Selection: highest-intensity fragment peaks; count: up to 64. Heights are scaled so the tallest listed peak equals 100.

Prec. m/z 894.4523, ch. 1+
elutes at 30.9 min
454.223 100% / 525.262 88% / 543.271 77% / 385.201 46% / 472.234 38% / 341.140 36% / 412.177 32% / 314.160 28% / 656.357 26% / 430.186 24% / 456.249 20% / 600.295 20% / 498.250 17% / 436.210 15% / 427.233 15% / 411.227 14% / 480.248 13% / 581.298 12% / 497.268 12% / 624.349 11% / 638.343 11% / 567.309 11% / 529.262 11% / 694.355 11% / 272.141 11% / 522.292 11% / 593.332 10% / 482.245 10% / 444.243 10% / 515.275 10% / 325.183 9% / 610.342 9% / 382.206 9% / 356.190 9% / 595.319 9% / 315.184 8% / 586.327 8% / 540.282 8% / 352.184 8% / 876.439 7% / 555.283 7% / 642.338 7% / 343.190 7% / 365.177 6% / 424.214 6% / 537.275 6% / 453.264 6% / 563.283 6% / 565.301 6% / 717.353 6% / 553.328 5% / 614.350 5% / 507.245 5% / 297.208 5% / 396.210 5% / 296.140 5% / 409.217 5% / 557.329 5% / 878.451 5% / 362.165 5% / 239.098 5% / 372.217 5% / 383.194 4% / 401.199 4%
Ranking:
- AEIASALGY | almost certain
Monoisotopic mass: 893.4494 Da; Precursor mass error: -4.9 ppm; Bond coverage: 6 of 8; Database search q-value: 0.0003; Neutral mass: 893.445 Da
Peak labels:
454.223 100% [b5-H2O] / 525.262 88% [b6-H2O] / 543.271 77% [b6] / 385.201 46% [b4] / 472.234 38% [b5] / 341.140 36% [n/a] / 412.177 32% [n/a] / 314.160 28% [b3] / 656.357 26% [b7] / 430.186 24% [n/a] / 456.249 20% [n/a] / 600.295 20% [n/a] / 498.250 17% [n/a] / 436.210 15% [n/a] / 427.233 15% [n/a] / 411.227 14% [n/a] / 480.248 13% [n/a] / 581.298 12% [y6] / 497.268 12% [n/a] / 624.349 11% [n/a] / 638.343 11% [b7-H2O] / 567.309 11% [n/a] / 529.262 11% [n/a] / 694.355 11% [y7] / 272.141 11% [n/a] / 522.292 11% [n/a] / 593.332 10% [n/a] / 482.245 10% [n/a] / 444.243 10% [a5] / 515.275 10% [a6] / 325.183 9% [n/a] / 610.342 9% [n/a] / 382.206 9% [n/a] / 356.190 9% [n/a] / 595.319 9% [n/a] / 315.184 8% [n/a] / 586.327 8% [n/a] / 540.282 8% [n/a] / 352.184 8% [y3] / 876.439 7% [p-H2O] / 555.283 7% [n/a] / 642.338 7% [n/a] / 343.190 7% [internal-IASA] / 365.177 6% [n/a] / 424.214 6% [n/a] / 537.275 6% [n/a] / 453.264 6% [n/a] / 563.283 6% [y6-H2O] / 565.301 6% [n/a] / 717.353 6% [n/a] / 553.328 5% [n/a] / 614.350 5% [n/a] / 507.245 5% [n/a] / 297.208 5% [n/a] / 396.210 5% [n/a] / 296.140 5% [n/a] / 409.217 5% [n/a] / 557.329 5% [n/a] / 878.451 5% [n/a] / 362.165 5% [n/a] / 239.098 5% [y2] / 372.217 5% [n/a] / 383.194 4% [n/a] / 401.199 4% [internal-EIAS]

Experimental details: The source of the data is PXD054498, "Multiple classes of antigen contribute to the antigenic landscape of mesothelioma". Organism(s): Homo sapiens. Sample details: material: pleural effusion cells; clinical group: epithelioid malignant pleural mesothelioma; extract: HLA class I peptides (W6/32 immunoprecipitation). These peptides were analyzed without prior protease digestion. Measurements were performed with Bruker Daltonics timsTOF series as the instrument.